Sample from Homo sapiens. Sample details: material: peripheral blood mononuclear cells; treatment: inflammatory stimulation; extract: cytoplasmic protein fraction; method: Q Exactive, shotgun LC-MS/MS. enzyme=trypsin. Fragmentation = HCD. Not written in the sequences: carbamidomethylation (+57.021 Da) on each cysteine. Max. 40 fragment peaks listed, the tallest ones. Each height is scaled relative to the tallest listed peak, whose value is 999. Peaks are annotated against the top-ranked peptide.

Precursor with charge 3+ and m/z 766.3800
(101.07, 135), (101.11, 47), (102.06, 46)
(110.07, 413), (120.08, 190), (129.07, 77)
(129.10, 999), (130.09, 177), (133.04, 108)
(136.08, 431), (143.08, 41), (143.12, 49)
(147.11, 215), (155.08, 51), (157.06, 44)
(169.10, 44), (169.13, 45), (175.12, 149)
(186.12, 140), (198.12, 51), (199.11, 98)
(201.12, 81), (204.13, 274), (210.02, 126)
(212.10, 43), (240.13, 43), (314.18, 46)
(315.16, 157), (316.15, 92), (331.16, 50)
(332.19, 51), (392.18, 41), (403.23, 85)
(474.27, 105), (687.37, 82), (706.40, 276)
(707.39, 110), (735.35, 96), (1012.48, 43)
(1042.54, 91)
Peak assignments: imm. Q 101.07, imm. K 101.11, imm. H 110.07, y1-H2O 129.10, y1-NH3 130.09, imm. C(cam) 133.04, imm. Y 136.08, a1 143.12, y1 147.11, y2-H2O 186.12, y2 204.13, b2-H2O 240.13, y3-H2O 314.18, y3-NH3 315.16, int. SDI 316.15, y3 332.19, int. DIY 392.18, y4 403.23, y5 474.27, y7 687.37
Top candidate: [Acetyl]-KSDIYVCMISYAHNVAAQGK
Estimated probability: 0.90
Lower-ranked matches: none close
Mods: acetylation on the N-terminus
Calculated monoisotopic mass: 2296.0980 Da
Matched intensity: 68%
Protein's organism: Homo sapiens
Residues whose order the peaks leave open: K1-H13, N14-V15